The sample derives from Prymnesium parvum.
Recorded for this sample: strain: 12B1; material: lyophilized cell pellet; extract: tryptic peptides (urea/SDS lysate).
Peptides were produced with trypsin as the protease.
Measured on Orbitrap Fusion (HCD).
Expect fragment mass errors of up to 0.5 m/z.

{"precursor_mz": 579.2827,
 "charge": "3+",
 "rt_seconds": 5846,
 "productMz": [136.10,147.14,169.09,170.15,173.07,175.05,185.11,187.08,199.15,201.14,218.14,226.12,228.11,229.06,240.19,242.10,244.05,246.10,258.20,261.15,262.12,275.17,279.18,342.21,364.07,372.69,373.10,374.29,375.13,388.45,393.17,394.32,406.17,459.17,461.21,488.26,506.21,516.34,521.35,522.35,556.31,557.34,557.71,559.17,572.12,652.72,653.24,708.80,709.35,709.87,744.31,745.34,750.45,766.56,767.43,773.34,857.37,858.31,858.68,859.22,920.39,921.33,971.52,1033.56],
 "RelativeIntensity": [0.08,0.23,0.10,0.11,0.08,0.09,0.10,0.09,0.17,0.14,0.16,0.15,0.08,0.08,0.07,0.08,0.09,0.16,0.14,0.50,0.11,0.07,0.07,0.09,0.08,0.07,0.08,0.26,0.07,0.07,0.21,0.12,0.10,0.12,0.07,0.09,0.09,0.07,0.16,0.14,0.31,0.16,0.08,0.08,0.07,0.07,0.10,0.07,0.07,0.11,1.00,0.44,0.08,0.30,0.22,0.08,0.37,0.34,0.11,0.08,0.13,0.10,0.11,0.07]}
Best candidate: ADRDNGDLLNMFINK (confidence 0.99)
Chemical formula: C73H118N22O25S
Precursor error: -5.6 ppm
Species: Prymnesium parvum
Precursor neutral mass: 1734.826 Da
Matched peaks: 147.14 [y(1)+]; 261.15 [y(2)+]; 374.29 [y(3)+]; 521.35 [y(4)+]; 187.08 [b(2)+]; 572.12 [b(5)+]; 744.31 [b(7)+]; 373.10 [b(7)++]; 857.37 [b(8)+]; 169.09 [b(2)-H2O+]; 766.56 [y(6)+ or y(13)-H2O++]; 375.13 [y(3)+ isotope]; 745.34 [b(7)+ isotope]